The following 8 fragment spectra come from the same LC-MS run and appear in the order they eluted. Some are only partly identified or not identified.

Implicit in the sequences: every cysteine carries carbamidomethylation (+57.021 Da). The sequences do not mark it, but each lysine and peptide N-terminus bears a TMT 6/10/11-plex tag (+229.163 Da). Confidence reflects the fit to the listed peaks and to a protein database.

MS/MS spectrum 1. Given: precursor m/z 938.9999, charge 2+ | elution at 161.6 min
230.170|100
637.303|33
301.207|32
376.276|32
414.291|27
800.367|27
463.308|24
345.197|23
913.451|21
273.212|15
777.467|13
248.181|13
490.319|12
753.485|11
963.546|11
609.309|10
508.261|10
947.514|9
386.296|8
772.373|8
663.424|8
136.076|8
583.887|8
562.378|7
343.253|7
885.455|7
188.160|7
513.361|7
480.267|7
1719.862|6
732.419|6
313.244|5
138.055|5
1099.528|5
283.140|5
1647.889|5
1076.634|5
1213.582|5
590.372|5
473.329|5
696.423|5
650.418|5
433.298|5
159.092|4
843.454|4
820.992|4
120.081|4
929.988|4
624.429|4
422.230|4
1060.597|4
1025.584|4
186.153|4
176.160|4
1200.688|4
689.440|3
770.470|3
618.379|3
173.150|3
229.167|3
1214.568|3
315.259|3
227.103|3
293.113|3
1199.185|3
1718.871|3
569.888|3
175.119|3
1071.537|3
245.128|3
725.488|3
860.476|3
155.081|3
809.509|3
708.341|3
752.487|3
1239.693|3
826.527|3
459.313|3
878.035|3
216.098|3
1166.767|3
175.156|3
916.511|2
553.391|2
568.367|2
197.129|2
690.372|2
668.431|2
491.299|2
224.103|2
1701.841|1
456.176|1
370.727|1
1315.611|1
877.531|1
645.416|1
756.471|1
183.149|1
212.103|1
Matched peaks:
m/z 376.276: y1+ +K
m/z 463.308: y2+ +S
m/z 562.378: y3+ +V
m/z 663.424: y4+ +T
m/z 777.467: y5+ +N
m/z 963.546: y6+ +W
m/z 1076.634: y7+ +L
m/z 1239.693: y8+ +Y
m/z 345.197: b1+ +D
m/z 508.261: b2+ +Y
m/z 637.303: b3+ +E
m/z 800.367: b4+ +Y
m/z 913.451: b5+ +L
m/z 1099.528: b6+ +W
m/z 1213.582: b7+ +N
m/z 645.416: y4-H2O+
m/z 480.267: a2+
m/z 609.309: a3+
m/z 772.373: a4+
m/z 885.455: a5+
m/z 1071.537: a6+
m/z 929.988: p-NH3++
m/z 456.176: int(YEY)
m/z 136.076: imm Y
m/z 159.092: imm W
m/z 230.170: intact tag
Peptide call: DYEYLWNTVSK at M+1
Match confidence: very strong

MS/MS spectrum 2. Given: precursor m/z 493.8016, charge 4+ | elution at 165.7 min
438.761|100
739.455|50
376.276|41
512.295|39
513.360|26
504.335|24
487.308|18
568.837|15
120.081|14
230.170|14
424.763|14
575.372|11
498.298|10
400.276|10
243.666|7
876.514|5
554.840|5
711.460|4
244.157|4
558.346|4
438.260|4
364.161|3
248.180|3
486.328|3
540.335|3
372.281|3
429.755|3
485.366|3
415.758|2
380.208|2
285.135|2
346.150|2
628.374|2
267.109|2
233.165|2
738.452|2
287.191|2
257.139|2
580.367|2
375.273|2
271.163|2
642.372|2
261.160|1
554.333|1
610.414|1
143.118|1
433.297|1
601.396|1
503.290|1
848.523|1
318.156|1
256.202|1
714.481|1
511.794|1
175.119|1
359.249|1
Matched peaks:
m/z 376.276: y1+ +K
m/z 504.335: y2+ +Q
m/z 575.372: y3+ +A
m/z 287.191: b1+ +G
m/z 400.276: b2+ +L
m/z 513.360: b3+ +L
m/z 610.414: b4+ +P
m/z 739.455: b5+ +E
m/z 876.514: b6+ +H
m/z 438.761: b6++
m/z 512.295: b7++ +F
m/z 568.837: b8++ +L
m/z 642.372: b9++ +F
m/z 359.249: y1-NH3+
m/z 487.308: y2-NH3+
m/z 244.157: y2-NH3++
m/z 558.346: y3-NH3+
m/z 429.755: b6-H2O++
m/z 503.290: b7-H2O++
m/z 372.281: a2+
m/z 485.366: a3+
m/z 711.460: a5+
m/z 848.523: a6+
m/z 233.165: int(FL-CO)
m/z 257.139: int(HF-CO)
m/z 261.160: int(FL)
m/z 267.109: int(EH)
m/z 285.135: int(HF)
m/z 346.150: int(PEH-H2O)
m/z 364.161: int(PEH)
m/z 120.081: imm F
m/z 230.170: intact tag
Peptide call: GLLPEHFLFLAQK at M+1
Match confidence: very strong

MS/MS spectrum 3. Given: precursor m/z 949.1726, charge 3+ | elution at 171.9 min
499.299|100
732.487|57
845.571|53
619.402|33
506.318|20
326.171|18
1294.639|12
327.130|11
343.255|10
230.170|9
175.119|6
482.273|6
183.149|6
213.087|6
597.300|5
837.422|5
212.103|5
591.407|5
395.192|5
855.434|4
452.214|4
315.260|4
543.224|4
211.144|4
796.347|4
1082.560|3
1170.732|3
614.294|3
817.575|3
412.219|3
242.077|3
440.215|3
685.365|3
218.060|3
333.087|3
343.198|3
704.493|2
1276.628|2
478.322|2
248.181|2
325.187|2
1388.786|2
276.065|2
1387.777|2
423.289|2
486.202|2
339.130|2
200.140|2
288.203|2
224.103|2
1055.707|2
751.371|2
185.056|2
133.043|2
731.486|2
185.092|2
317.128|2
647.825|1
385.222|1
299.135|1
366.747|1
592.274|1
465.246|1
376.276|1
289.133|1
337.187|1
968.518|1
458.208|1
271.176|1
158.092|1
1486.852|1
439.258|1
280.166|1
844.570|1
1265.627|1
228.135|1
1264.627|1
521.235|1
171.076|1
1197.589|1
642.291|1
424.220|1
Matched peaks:
m/z 175.119: y1+ +R
m/z 288.203: y2+ +I
m/z 499.299: y4+ +PN
m/z 685.365: y6+ +AD
m/z 343.255: b1+ +L
m/z 506.318: b2+ +Y
m/z 619.402: b3+ +I
m/z 732.487: b4+ +L
m/z 845.571: b5+ +L
m/z 1055.707: b7+ +PL
m/z 1170.732: b8+ +D
m/z 1387.777: b10+ +CG
m/z 1486.852: b11+ +V
m/z 158.092: y1-NH3+
m/z 271.176: y2-NH3+
m/z 385.222: y3-NH3+
m/z 482.273: y4-NH3+
m/z 597.300: y5-NH3+
m/z 855.434: y8-CH4SO+
m/z 968.518: y9-CH4SO+
m/z 1082.560: y10-CH4SO+
m/z 1197.589: y11-CH4SO+
m/z 1294.639: y12-CH4SO+
m/z 315.260: a1+
m/z 478.322: a2+
m/z 591.407: a3+
m/z 704.493: a4+
m/z 817.575: a5+
m/z 183.149: int(LP-CO)
m/z 185.092: int(PD-CO)
m/z 200.140: int(NL-CO)
m/z 211.144: int(LP)
m/z 212.103: int(PN)
m/z 213.087: int(PD)
m/z 218.060: int(CG)
m/z 228.135: int(NL)
m/z 276.065: int(DC)
m/z 317.128: int(CGV)
m/z 325.187: int(PNI)
m/z 326.171: int(PLD)
m/z 327.130: int(PDN)
m/z 333.087: int(DCG)
m/z 439.258: int(LPLD)
m/z 440.215: int(PDNL)
m/z 486.202: int(PLDC)
m/z 543.224: int(PLDCG)
m/z 642.291: int(PLDCGV)
m/z 133.043: imm C(cam)
m/z 230.170: intact tag
m/z 1388.786: b10+ isotope
Peptide call: LYILLPLDCGVPDNLSM[Oxidation]ADPNIR at M+1
Match confidence: moderate
Alternative assignments: LYILLPLDCGVP[Oxidation]DNLSMADPNIR at M+1 (very weak)

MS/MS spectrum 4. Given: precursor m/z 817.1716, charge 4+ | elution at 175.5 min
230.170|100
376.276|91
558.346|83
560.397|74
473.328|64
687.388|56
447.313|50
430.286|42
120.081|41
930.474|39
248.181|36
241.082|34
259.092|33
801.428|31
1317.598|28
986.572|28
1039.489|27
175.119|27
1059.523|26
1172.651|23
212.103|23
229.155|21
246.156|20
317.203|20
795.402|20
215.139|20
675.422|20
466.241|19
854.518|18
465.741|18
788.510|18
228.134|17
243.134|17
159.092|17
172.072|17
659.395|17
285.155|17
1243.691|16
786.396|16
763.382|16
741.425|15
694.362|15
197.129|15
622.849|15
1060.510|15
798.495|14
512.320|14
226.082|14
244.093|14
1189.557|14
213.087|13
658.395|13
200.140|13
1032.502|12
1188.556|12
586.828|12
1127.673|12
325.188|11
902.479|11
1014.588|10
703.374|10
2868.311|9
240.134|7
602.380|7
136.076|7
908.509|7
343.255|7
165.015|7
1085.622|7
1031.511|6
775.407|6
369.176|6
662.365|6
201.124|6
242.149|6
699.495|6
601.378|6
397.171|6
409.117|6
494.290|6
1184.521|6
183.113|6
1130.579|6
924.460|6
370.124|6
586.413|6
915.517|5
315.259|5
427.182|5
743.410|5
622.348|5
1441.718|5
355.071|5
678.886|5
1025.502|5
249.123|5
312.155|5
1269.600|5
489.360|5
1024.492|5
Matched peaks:
m/z 376.276: y1+ +K
m/z 447.313: y2+ +A
m/z 560.397: y3+ +L
m/z 675.422: y4+ +D
m/z 788.510: y5+ +L
m/z 775.407: y11++
m/z 317.203: b1+ +S
m/z 430.286: b2+ +L
m/z 558.346: b3+ +Q
m/z 687.388: b4+ +E
m/z 801.428: b5+ +N
m/z 930.474: b6+ +E
m/z 1059.523: b7+ +E
m/z 1188.556: b8+ +E
m/z 1317.598: b9+ +E
m/z 658.395: y4-NH3+
m/z 986.572: y7-CH4SO+
m/z 1172.651: y8-CH4SO+
m/z 1243.691: y9-CH4SO+
m/z 743.410: y11-CH4SO++
m/z 659.395: a4+
m/z 902.479: a6+
m/z 285.155: int(IGN)
m/z 159.092: imm W
m/z 230.170: intact tag
m/z 1189.557: b8+ isotope
Peptide call: SLQENEEEEIGNLELAWDM[Oxidation]LDLAK at M+2
Match confidence: moderate

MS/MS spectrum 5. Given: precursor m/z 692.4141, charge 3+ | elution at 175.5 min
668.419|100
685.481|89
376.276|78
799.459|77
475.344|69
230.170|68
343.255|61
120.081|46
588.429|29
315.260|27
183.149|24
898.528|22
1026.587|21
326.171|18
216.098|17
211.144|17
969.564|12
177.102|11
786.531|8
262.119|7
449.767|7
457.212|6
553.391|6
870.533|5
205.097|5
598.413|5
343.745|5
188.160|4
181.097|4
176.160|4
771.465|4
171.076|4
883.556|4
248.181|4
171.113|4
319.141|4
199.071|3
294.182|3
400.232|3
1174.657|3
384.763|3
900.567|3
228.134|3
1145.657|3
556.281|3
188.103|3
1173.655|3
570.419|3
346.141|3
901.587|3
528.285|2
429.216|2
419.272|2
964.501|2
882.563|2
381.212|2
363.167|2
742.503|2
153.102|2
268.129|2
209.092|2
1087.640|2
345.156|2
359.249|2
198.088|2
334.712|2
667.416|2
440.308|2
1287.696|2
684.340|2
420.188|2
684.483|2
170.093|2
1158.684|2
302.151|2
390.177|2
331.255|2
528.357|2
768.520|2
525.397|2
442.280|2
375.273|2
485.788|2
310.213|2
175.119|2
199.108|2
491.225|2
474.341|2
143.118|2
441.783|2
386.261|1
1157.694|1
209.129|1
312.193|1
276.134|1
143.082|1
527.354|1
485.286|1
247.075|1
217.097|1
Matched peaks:
m/z 376.276: y1+ +K
m/z 475.344: y2+ +V
m/z 588.429: y3+ +L
m/z 685.481: y4+ +P
m/z 786.531: y5+ +T
m/z 900.567: y6+ +N
m/z 343.255: b1+ +I
m/z 440.308: b2+ +P
m/z 553.391: b3+ +L
m/z 668.419: b4+ +D
m/z 799.459: b5+ +M
m/z 898.528: b6+ +V
m/z 969.564: b7+ +A
m/z 1026.587: b8+ +G
m/z 1173.655: b9+ +F
m/z 1287.696: b10+ +N
m/z 359.249: y1-NH3+
m/z 570.419: y3-H2O+
m/z 768.520: y5-H2O+
m/z 384.763: y5-H2O++
m/z 882.563: y6-H2O+
m/z 441.783: y6-H2O++
m/z 442.280: y6-NH3++
m/z 1087.640: y8-NH3+
m/z 1157.694: y9-H2O+
m/z 315.260: a1+
m/z 525.397: a3+
m/z 771.465: a5+
m/z 870.533: a6+
m/z 1145.657: a9+
m/z 143.118: int(VA-CO)
m/z 171.113: int(VA)
m/z 177.102: int(GF-CO)
m/z 181.097: int(TP-H2O)
m/z 183.149: int(PL-CO)
m/z 188.103: int(NT-CO)
m/z 198.088: int(NT-H2O)
m/z 199.108: int(TP)
m/z 205.097: int(GF)
m/z 211.144: int(PL)
m/z 216.098: int(NT)
m/z 228.134: int(VAG)
m/z 247.075: int(DM)
m/z 262.119: int(FN)
m/z 276.134: int(AGF)
m/z 294.182: int(TPL-H2O)
m/z 310.213: int(PLV)
m/z 312.193: int(TPL)
m/z 319.141: int(GFN)
m/z 326.171: int(PLD)
m/z 345.156: int(FNT-H2O)
m/z 346.141: int(DMV)
m/z 363.167: int(FNT)
m/z 390.177: int(AGFN)
m/z 420.188: int(GFNT)
m/z 457.212: int(PLDM)
m/z 556.281: int(PLDMV)
m/z 120.081: imm F
m/z 230.170: intact tag
m/z 1174.657: b9+ isotope
Peptide call: IPLDMVAGFNTPLVK at M+2
Match confidence: very strong

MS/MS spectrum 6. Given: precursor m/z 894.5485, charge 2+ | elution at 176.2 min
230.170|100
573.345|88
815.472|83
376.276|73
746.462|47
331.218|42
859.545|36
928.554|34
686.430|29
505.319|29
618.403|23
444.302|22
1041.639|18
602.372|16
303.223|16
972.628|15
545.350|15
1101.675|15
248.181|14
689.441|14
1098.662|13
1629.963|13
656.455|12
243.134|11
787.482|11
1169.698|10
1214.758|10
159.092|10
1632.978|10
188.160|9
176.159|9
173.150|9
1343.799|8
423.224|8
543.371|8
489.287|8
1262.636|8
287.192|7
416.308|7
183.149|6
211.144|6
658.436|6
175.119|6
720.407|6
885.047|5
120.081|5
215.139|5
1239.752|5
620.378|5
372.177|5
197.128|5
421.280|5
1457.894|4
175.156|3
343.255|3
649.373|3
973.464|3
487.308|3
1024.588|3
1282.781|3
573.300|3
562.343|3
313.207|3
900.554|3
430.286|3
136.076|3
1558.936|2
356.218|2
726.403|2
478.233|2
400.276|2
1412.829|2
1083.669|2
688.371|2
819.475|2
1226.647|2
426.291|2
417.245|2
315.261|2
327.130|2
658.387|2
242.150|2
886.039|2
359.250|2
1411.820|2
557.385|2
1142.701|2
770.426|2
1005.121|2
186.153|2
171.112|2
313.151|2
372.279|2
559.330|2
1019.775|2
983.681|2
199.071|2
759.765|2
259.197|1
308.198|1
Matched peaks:
m/z 376.276: y1+ +K
m/z 505.319: y2+ +E
m/z 618.403: y3+ +L
m/z 689.441: y4+ +A
m/z 746.462: y5+ +G
m/z 859.545: y6+ +L
m/z 972.628: y7+ +I
m/z 1101.675: y8+ +E
m/z 1214.758: y9+ +I
m/z 1343.799: y10+ +E
m/z 331.218: b1+ +T
m/z 444.302: b2+ +L
m/z 573.345: b3+ +E
m/z 686.430: b4+ +I
m/z 815.472: b5+ +E
m/z 928.554: b6+ +I
m/z 1041.639: b7+ +L
m/z 1098.662: b8+ +G
m/z 1169.698: b9+ +A
m/z 1282.781: b10+ +L
m/z 1411.820: b11+ +E
m/z 359.250: y1-NH3+
m/z 487.308: y2-H2O+
m/z 1083.669: y8-H2O+
m/z 426.291: b2-H2O+
m/z 303.223: a1+
m/z 416.308: a2+
m/z 545.350: a3+
m/z 658.436: a4+
m/z 787.482: a5+
m/z 885.047: p-H2O++
m/z 171.112: int(LG)
m/z 215.139: int(LE-CO)
m/z 242.150: int(LGA)
m/z 243.134: int(LE)
m/z 356.218: int(LEI)
m/z 372.177: int(EIE)
m/z 230.170: intact tag
m/z 1412.829: b11+ isotope
Peptide call: TLEIEILGALEK at M+1
Match confidence: very strong

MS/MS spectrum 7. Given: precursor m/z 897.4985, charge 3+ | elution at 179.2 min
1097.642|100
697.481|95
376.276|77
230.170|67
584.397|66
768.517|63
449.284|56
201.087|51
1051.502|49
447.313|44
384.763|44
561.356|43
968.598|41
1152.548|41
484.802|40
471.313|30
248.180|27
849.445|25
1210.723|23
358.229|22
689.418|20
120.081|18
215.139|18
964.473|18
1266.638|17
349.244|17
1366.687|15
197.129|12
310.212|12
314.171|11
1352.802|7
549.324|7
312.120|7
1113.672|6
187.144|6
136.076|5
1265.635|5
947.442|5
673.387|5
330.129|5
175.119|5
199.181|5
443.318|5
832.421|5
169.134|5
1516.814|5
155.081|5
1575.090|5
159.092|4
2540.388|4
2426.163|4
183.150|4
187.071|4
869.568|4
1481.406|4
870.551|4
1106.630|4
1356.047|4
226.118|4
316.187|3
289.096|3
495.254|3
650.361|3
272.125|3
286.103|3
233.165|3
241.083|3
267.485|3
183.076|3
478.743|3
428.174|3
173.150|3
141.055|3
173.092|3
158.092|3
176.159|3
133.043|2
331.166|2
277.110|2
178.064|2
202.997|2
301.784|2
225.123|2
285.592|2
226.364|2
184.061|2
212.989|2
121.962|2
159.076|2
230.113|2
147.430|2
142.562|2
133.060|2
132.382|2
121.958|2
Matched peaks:
m/z 376.276: y1+ +K
m/z 447.313: y2+ +A
m/z 561.356: y3+ +N
m/z 689.418: y4+ +Q
m/z 849.445: y5+ +C
m/z 964.473: y6+ +D
m/z 1051.502: y7+ +S
m/z 1152.548: y8+ +T
m/z 1265.635: y9+ +L
m/z 1366.687: y10+ +T
m/z 358.229: b1+ +Q
m/z 471.313: b2+ +L
m/z 584.397: b3+ +L
m/z 697.481: b4+ +L
m/z 768.517: b5+ +A
m/z 968.598: b7+ +EA
m/z 1097.642: b8+ +E
m/z 1210.723: b9+ +L
m/z 832.421: y5-NH3+
m/z 947.442: y6-NH3+
m/z 443.318: a2+
m/z 173.092: int(AE-CO)
m/z 183.076: int(AE-H2O)
m/z 187.144: int(LT-CO)
m/z 197.129: int(LT-H2O)
m/z 201.087: int(AE)
m/z 215.139: int(LT)
m/z 272.125: int(AEA)
m/z 289.096: int(CQ)
m/z 312.120: int(EAE-H2O)
m/z 314.171: int(LAE)
m/z 316.187: int(TLT)
m/z 330.129: int(EAE)
m/z 133.043: imm C(cam)
m/z 230.170: intact tag
m/z 1266.638: y9+ isotope
Peptide call: QLLLAEAELLTLTSDCQNAK at M+1
Match confidence: very strong

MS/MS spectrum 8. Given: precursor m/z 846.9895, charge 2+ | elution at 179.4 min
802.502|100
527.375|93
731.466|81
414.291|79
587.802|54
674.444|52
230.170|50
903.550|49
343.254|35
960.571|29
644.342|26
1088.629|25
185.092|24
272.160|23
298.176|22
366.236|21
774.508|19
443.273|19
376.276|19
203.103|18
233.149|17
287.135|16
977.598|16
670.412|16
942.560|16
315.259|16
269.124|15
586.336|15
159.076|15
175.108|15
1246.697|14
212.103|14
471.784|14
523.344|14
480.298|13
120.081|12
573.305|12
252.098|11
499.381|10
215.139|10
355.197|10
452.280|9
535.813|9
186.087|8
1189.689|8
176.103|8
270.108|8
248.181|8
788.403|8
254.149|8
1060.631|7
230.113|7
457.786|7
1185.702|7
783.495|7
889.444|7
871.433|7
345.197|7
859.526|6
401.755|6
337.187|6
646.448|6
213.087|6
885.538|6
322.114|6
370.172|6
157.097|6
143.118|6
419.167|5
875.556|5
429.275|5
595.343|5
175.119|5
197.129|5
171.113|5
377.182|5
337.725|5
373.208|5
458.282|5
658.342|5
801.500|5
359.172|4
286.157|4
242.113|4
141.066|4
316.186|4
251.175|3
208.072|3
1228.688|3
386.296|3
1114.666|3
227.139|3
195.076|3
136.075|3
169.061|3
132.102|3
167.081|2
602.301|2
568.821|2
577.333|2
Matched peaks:
m/z 132.102: y1+ +L
m/z 233.149: y2+ +T
m/z 343.254: b1+ +I
m/z 414.291: b2+ +A
m/z 527.375: b3+ +I
m/z 674.444: b4+ +F
m/z 731.466: b5+ +G
m/z 802.502: b6+ +A
m/z 903.550: b7+ +T
m/z 960.571: b8+ +G
m/z 1088.629: b9+ +Q
m/z 1246.697: b11+ +TG
m/z 215.139: y2-H2O+
m/z 316.186: y3-H2O+
m/z 429.275: y4-H2O+
m/z 885.538: b7-H2O+
m/z 942.560: b8-H2O+
m/z 1228.688: b11-H2O+
m/z 315.259: a1+
m/z 386.296: a2+
m/z 499.381: a3+
m/z 646.448: a4+
m/z 774.508: a6+
m/z 875.556: a7+
m/z 1060.631: a9+
m/z 141.066: int(TG-H2O)
m/z 143.118: int(GL-CO)
m/z 159.076: int(TG)
m/z 171.113: int(GL)
m/z 175.108: int(TT-CO)
m/z 185.092: int(TT-H2O)
m/z 186.087: int(GQ)
m/z 203.103: int(TT)
m/z 212.103: int(QT-H2O)
m/z 230.113: int(QT)
m/z 254.149: int(TGL-H2O)
m/z 269.124: int(TGQ-H2O)
m/z 272.160: int(TGL)
m/z 287.135: int(TGQ)
m/z 373.208: int(TGLT)
m/z 377.182: int(FGAT)
m/z 120.081: imm F
m/z 230.170: intact tag
Peptide call: IAIFGATGQTGLTTL
Match confidence: very strong

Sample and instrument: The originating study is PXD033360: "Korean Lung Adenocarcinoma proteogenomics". Derived from Homo sapiens. enzyme=trypsin. MS/MS on Q Exactive, fragmentation by HCD.